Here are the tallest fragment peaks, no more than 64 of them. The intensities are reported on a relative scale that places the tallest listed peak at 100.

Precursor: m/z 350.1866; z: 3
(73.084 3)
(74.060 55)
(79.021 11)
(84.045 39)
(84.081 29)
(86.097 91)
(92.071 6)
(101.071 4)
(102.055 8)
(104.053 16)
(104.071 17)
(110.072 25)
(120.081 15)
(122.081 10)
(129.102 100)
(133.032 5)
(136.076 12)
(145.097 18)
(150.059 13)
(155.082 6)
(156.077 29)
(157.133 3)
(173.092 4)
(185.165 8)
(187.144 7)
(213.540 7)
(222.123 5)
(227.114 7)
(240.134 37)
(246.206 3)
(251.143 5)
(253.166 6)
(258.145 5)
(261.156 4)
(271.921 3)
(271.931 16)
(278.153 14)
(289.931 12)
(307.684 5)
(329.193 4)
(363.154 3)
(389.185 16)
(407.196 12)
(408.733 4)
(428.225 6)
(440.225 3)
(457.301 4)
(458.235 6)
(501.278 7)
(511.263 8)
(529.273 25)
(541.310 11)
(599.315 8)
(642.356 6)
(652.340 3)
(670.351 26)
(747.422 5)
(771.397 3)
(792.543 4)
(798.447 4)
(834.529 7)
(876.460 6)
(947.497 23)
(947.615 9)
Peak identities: y1 (150.059) | y2 (278.153) | y3 (407.196) | y7 (876.460) | y8 (947.497) | b2 (173.092) | b3 (329.193) | b4 (458.235) | b5 (529.273) | b6 (642.356) | b7 (771.397) | y3-H2O (389.185) | b2-H2O (155.082) | b4-H2O (440.225) | b5-H2O (511.263) | a1 (74.060) | a2 (145.097) | a5 (501.278) | int(AREA) (428.225) | immonium E-H2O (84.045) | immonium K-NH3 (84.081) | immonium L/I (86.097) | immonium E (102.055) | immonium M (104.053)
ID: TAREAIEKM (confidence 99%)
Molecular formula: C43H77N13O15S; Calculated monoisotopic mass: 1047.5383 Da; Share of listed intensity explained: 48%; Cleavages seen: 8 of 8; From protein: Transcription factor IIIB 90 kDa subunit (BRF1, Q92994); Position in protein: 520-528; Residues the ladder does not order: none

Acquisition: Organisms in this study: Homo sapiens and Human immunodeficiency virus 1. Sample conditions: strain: CD4.221-C*12:02; material: B lymphoblastoid cells; treatment: HIV-1 NL4-3 PolV472A infection; genotype: virus Pol V472A mutant; time: 3 days post infection; extract: HLA class I peptides (W6/32 immunoprecipitation); fraction: even fraction pool. Enzyme: none (no digestion step). The experiment used Q Exactive HF as its mass spectrometer.